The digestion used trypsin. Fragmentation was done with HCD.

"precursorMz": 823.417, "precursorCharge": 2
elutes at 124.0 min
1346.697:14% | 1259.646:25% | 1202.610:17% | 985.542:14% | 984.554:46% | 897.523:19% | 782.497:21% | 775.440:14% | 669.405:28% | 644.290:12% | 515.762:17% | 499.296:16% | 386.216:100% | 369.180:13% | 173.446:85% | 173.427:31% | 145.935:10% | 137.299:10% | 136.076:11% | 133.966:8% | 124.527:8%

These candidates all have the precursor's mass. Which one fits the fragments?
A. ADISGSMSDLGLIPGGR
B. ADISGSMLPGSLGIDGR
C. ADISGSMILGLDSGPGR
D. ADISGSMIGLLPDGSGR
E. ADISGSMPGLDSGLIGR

Choice A, ADISGSMSDLGLIPGGR.

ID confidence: confident
Marked peaks:
  386.216 y4
  499.296 y5 +I
  669.405 y7 +GL
  782.497 y8 +L
  897.523 y9 +D
  984.554 y10 +S
  1202.610 y12 +SM
  1259.646 y13 +G
  1346.697 y14 +S
  369.180 b4-H2O